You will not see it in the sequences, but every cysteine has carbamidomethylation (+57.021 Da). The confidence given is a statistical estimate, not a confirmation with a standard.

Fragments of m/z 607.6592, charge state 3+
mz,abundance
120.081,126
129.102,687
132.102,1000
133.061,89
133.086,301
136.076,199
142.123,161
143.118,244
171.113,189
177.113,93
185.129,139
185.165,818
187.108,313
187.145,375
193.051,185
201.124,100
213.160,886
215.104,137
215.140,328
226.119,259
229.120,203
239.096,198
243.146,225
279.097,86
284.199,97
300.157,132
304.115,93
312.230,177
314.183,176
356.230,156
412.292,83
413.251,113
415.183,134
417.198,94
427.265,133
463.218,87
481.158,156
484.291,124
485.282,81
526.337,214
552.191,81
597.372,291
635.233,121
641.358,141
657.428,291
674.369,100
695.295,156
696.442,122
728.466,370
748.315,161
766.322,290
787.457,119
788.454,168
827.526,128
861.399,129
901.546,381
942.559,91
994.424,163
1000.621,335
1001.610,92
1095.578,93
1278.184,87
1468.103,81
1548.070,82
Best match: LTSDYDALDVANKIGII
ID confidence: 0.99
Elemental formula: C81H133N19O28 | Calculated mass: 1819.9567 Da | Share of listed intensity explained: 38% | Backbone bonds with an ion: 9 of 16 | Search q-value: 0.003 | From protein: Large ribosomal subunit protein uL23 N-terminal domain-containing protein (AXG93_773s1900, A0A176WA95) | Location: 142-158 | Organism: Marchantia polymorpha | Observed mass: 1819.956 Da
Peaks accounted for:
132.102: y1+
187.145: a2+
728.466: y7+
215.140: b2+
657.428: y6+
766.322: b7+
136.076: immonium Y
314.183: ANK internal
994.424: b9+
748.315: b7-H2O+
695.295: b6+
356.230: y7-NH3++
481.158: SDYD internal
415.183: DALD internal
427.265: ANKI internal
300.157: DAL internal
861.399: b8-H2O+
827.526: y8+
413.251: VANK internal
284.199: y3-H2O+
417.198: b4+
304.115: TSD internal
942.559: y9+
463.218: YDAL internal
412.292: KIGI internal

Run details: Organism: Marchantia polymorpha. The proteins underwent trypsin digestion. The fragmentation method was HCD, and the measurements were made on Q Exactive.